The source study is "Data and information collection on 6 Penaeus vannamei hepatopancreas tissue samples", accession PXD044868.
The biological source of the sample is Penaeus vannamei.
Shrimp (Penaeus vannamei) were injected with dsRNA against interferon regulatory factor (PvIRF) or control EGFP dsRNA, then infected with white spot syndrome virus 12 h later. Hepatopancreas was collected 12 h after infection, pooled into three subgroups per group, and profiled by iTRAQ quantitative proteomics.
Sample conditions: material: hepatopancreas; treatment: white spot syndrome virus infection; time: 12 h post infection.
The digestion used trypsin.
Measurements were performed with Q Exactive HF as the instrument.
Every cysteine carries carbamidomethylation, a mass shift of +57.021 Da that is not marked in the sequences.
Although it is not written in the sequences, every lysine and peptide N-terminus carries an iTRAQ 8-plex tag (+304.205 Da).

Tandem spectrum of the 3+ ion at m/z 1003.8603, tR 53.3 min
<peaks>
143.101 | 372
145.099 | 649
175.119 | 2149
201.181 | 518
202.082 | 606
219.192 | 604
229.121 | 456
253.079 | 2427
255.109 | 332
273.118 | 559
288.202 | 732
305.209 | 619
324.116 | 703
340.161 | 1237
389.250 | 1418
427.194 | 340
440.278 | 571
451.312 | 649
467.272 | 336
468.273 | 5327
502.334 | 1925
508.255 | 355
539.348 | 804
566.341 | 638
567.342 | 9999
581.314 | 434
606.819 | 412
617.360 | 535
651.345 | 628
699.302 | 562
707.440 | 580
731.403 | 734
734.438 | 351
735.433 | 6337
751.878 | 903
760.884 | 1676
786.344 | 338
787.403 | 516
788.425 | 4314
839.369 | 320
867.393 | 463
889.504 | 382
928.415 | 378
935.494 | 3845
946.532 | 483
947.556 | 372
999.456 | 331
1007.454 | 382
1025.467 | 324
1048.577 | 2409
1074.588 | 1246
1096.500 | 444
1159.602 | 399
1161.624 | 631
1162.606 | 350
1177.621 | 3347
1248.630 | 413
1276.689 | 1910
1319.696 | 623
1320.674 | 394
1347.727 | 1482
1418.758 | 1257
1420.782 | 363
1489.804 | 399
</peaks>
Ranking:
1) YVPAPGGQSSANSAAAVEIFGNDITLR | 99%
Modified residues: only the fixed ones | Calculated monoisotopic mass: 3008.5510 Da | Precursor mass error: +2.7 ppm | Backbone bonds with an ion: 22 of 26 | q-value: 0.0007 | Taxon: Penaeus vannamei
Peaks accounted for:
* 175.12 = y1
* 202.08 = internal NS
* 255.11 = internal GQS-H2O
* 273.12 = internal GQS
* 288.20 = y2
* 340.16 = internal PGGQ
* 389.25 = y3
* 427.19 = internal PGGQS
* 440.28 = a1
* 468.27 = b1
* 502.33 = y4
* 539.35 = a2
* 567.34 = b2
* 617.36 = y5
* 707.44 = a4
* 731.40 = y6
* 735.43 = b4
* 788.43 = y7
* 889.50 = b6
* 935.49 = y8
* 946.53 = b7
* 1048.58 = y9
* 1074.59 = b8
* 1159.60 = y10-H2O
* 1161.62 = b9
* 1177.62 = y10
* 1276.69 = y11
* 1319.70 = b11
* 1347.73 = y12
* 1418.76 = y13
* 1489.80 = y14